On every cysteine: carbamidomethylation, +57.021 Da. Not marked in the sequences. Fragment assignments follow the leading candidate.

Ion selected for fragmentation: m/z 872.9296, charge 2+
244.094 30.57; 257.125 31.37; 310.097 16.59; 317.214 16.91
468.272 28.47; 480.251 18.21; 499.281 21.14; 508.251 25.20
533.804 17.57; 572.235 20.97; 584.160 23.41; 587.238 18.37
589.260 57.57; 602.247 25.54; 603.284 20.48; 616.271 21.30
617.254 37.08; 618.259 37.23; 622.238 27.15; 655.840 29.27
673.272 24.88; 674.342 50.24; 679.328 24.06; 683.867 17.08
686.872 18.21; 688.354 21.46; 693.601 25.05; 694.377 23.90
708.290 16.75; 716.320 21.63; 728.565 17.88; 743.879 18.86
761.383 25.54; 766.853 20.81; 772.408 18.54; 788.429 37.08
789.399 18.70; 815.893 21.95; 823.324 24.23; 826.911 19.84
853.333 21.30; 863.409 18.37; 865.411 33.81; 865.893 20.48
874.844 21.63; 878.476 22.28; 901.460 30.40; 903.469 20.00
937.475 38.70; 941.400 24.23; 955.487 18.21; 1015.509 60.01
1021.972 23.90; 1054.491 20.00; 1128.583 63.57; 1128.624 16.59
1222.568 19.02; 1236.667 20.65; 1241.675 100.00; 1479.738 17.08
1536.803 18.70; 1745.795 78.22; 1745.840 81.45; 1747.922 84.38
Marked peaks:
y11+	1241.675
y10+	1128.583
y9+	1015.509
a6+	589.260
y6+	674.342
b6+	617.254
b3+	244.094
y8+	901.460
y9++	508.251
b9-NH3+	941.400
y14++	815.893
b10-NH3+	1054.491
y3+	317.214
Sequence: GGEMEILNNIDNQGIK
Certainty: near certain
Precursor mass error: -0.9 ppm; Intensity explained: 29%; Cleavages seen: 8 of 15; From protein: IQ motif containing GTPase activating protein 2 (IQGAP2, A0AAA9TLU6); Stretches of unproven order: M4-E5, N9-I10, D11-Q13, G14-K16

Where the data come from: organism=Bos taurus. Recorded for this sample: material: pool of 4 embryos; time: 8-12 cell stage. The protease here was trypsin. MS instrument: timsTOF.